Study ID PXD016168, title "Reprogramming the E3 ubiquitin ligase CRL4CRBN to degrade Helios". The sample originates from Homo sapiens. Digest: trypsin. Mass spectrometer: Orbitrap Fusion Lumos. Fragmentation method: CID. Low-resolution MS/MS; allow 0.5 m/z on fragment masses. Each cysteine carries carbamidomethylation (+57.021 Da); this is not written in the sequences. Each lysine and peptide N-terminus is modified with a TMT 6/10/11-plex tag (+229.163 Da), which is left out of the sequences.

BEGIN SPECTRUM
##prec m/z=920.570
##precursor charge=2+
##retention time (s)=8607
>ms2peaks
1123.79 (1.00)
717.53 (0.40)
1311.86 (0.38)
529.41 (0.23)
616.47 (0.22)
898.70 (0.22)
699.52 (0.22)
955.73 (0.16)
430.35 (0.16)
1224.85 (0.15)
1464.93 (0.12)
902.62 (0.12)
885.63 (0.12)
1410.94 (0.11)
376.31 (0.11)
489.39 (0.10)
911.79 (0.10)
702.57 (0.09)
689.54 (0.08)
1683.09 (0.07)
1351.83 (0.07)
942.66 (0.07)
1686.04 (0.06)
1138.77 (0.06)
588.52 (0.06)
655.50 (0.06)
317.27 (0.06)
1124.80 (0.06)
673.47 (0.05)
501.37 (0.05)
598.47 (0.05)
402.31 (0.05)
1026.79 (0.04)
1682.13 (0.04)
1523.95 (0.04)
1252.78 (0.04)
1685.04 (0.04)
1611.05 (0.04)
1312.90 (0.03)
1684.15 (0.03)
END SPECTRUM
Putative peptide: SLVSTPAGPVNVLK (0.99)
Calculated monoisotopic mass: 1839.1235 Da
Matched intensity: 90%
Cleavages seen: 12 of 13
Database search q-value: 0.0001
Protein match: Msx2-interacting protein (SPEN, Q96T58)
Residues: 2681-2694
Protein's organism: Homo sapiens
Observed mass: 1839.125 Da
What each peak is:
| m/z | ion |
|---|---|
| 317.27 | b1 |
| 376.31 | y1 |
| 402.31 | a2 |
| 430.35 | b2 |
| 489.39 | y2 |
| 501.37 | a3 |
| 529.41 | b3 |
| 588.52 | y3 |
| 598.47 | b4-H2O |
| 616.47 | b4 |
| 689.54 | a5 |
| 699.52 | b5-H2O |
| 702.57 | y4 |
| 717.53 | b5 |
| 885.63 | b7 |
| 898.70 | y6 |
| 911.79 | precursor-H2O(2+) |
| 942.66 | b8 |
| 955.73 | y7 |
| 1026.79 | y8 |
| 1123.79 | y9 |
| 1124.80 | y9 M+1 |
| 1138.77 | b10 |
| 1224.85 | y10 |
| 1252.78 | b11 |
| 1311.86 | y11 |
| 1312.90 | y11 M+1 |
| 1351.83 | b12 |
| 1410.94 | y12 |
| 1464.93 | b13 |
| 1523.95 | y13 |